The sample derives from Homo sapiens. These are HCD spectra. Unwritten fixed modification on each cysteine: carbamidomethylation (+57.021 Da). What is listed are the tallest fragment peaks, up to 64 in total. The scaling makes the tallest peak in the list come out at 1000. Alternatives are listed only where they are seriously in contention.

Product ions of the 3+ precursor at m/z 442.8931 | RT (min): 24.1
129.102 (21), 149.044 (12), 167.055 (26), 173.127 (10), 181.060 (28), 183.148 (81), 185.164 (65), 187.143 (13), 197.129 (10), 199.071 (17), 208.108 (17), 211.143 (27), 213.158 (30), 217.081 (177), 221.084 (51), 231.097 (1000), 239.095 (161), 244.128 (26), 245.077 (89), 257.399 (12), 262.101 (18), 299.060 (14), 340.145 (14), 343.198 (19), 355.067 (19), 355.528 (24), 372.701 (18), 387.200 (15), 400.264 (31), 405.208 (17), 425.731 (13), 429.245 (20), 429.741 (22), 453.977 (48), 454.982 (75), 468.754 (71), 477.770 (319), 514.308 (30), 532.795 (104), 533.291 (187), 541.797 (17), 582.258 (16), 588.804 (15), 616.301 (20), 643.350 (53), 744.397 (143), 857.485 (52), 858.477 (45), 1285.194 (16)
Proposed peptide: DEQPLTENPRK, probability 0.99
PTMs: none
Formula: C55H91N17O21
Calculated mass: 1325.6575 Da
Mass error: -0.1 ppm
Matched intensity: 38%
Bonds covered: 7 of 10
From protein: Pro-opiomelanocortin (POMC, P01189)
Location: 66-76
Species: Homo sapiens
Neutral mass: 1325.657 Da
Residues whose order the peaks leave open: D1-E2, P9-K11
Peak labels:
m/z 477.770: y8²⁺
m/z 533.291: y9-NH3²⁺
m/z 217.081: a2
m/z 744.397: y6
m/z 532.795: y9-H2O²⁺
m/z 245.077: b2
m/z 643.350: y5
m/z 857.485: y7
m/z 400.264: y3
m/z 514.308: y4
m/z 129.102: y1-H2O
m/z 429.245: y7²⁺
m/z 372.701: y6²⁺
m/z 541.797: y9²⁺